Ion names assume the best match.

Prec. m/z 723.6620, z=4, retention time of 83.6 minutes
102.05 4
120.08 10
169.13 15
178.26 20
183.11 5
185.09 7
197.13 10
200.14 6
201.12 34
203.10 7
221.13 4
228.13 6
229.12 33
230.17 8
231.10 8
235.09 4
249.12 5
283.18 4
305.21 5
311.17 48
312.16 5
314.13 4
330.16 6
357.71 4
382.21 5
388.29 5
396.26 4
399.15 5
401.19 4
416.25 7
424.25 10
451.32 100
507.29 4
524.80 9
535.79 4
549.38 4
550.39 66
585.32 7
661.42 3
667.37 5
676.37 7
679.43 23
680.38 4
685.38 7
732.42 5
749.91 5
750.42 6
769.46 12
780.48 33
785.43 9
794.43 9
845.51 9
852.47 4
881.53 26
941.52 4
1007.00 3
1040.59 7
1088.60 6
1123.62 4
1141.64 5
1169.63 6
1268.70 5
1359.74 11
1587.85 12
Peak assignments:
* 451.32 = y1
* 550.39 = y2
* 679.43 = y3
* 780.48 = y4
* 881.53 = y5
* 229.12 = b2
* 330.16 = b3
* 769.46 = b7
* 535.79 = b10^2+
* 1169.63 = b11
* 585.32 = b11^2+
* 1268.70 = b12
* 685.38 = b13^2+
* 1587.85 = b15
* 794.43 = b15^2+
* 661.42 = y3-H2O
* 312.16 = b3-H2O
* 676.37 = b13-H2O^2+
* 749.91 = b14-H2O^2+
* 785.43 = b15-H2O^2+
* 201.12 = a2
* 1141.64 = a11
* 169.13 = internal-PV-CO
* 185.09 = internal-TT-H2O
* 197.13 = internal-PV
* 200.14 = internal-NI-CO
* 203.10 = internal-TT
* 221.13 = internal-TF-CO
* 228.13 = internal-NI
* 231.10 = internal-ET
* 249.12 = internal-TF
* 311.17 = internal-PVN
* 382.21 = internal-APVN
* 401.19 = internal-PGM(ox)V
* 424.25 = internal-PVNI
* 102.05 = immonium E
* 120.08 = immonium F
* 305.21 = tag ion
Best match: VETGILRPGM(ox)VVTFAPVNITTEVK(tmtpro)
Confidence: uncertain
Alternatives: VETGILRP(ox)GMVVTFAPVNITTEVK(tmtpro) [uncertain]
Protein match: Elongation factor 1-alpha 2 (Eef1a2, P62631)
Protein positions: 267-290
Measured neutral mass: 2890.619 Da

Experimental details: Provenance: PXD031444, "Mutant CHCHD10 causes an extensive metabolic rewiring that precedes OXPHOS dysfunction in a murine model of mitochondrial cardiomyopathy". The sample derives from Mus musculus. Experimental condition: material: heart. Proteolytic enzyme: trypsin. Measured on Orbitrap Fusion Lumos (HCD).